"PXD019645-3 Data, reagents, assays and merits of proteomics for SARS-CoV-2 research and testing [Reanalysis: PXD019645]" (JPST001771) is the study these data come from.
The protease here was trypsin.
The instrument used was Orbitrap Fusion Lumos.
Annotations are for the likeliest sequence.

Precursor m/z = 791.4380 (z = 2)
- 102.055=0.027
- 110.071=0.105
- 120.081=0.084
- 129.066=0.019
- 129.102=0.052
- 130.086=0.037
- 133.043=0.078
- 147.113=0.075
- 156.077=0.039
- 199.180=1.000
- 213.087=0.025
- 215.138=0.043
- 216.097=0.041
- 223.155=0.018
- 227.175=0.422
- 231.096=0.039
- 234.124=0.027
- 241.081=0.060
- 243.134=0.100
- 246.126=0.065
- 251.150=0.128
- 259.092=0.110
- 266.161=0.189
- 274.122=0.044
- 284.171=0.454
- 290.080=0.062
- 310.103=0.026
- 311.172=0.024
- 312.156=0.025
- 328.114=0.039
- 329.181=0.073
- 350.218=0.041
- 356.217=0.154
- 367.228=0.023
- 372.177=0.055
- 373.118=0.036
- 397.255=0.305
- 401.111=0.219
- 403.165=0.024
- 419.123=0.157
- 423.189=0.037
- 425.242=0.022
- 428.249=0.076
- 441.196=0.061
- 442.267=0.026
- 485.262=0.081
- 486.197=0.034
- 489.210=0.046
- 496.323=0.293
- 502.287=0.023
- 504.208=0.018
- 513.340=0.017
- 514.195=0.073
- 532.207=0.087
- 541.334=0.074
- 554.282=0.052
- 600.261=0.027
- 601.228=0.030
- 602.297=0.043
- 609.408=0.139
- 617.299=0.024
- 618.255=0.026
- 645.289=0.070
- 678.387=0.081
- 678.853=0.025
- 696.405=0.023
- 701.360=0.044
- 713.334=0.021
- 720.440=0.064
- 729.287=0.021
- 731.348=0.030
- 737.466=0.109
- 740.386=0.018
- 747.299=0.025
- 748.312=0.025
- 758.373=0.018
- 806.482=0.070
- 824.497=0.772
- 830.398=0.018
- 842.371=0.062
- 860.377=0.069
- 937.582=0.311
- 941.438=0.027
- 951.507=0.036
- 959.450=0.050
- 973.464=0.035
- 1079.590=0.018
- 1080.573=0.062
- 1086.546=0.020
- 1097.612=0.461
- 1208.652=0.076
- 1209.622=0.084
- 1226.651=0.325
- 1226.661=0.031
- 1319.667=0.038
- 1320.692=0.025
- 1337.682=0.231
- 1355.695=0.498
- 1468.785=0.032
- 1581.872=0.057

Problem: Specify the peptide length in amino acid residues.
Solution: Residue count: 13.

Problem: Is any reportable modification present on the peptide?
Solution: Yes. To be listed: carbamidomethylation on C5.

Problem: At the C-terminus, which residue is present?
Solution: K (lysine).

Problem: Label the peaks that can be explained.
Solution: 147.11 = y1; 284.17 = y2; 397.26 = y3; 496.32 = y4; 609.41 = y5; 737.47 = y6; 824.50 = y7; 937.58 = y8; 1097.61 = y9; 1226.66 = y10; 1355.70 = y11; 1468.79 = y12; 227.18 = b2; 356.22 = b3; 485.26 = b4; 645.29 = b5; 758.37 = b6; 973.46 = b8; 1086.55 = b9; 129.10 = y1-H2O; 130.09 = y1-NH3; 266.16 = y2-H2O; 720.44 = y6-NH3; 806.48 = y7-H2O; 1208.65 = y10-H2O; 1209.62 = y10-NH3; 1337.68 = y11-H2O; 199.18 = a2; 617.30 = a5; 1581.87 = parent; 215.14 = int(IE-CO); 216.10 = int(SQ); 223.16 = int(LH-CO); 231.10 = int(EE-CO); 241.08 = int(EE-H2O); 243.13 = int(IE); 246.13 = int(C(+57.02)I-CO); 251.15 = int(LH); 259.09 = int(EE); 274.12 = int(C(+57.02)I); 290.08 = int(EC(+57.02)); 311.17 = int(ISQ-H2O); 329.18 = int(ISQ); 350.22 = int(VLH); 372.18 = int(IEE); 401.11 = int(EEC(+57.02)-H2O); 403.17 = int(EC(+57.02)I); 419.12 = int(EEC(+57.02)); 428.25 = int(SQIV); 442.27 = int(ISQI); 489.21 = int(C(+57.02)ISQ); 532.21 = int(IEEC(+57.02)); 102.06 = imm E; 110.07 = imm H; 133.04 = imm C(cam)

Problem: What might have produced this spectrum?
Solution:
* LIEEC(+57.02)ISQIVLHK | 99%

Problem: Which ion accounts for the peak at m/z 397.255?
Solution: m/z 397.255 is due to y3, that is, the last 3 residues (LHK), charge 1+.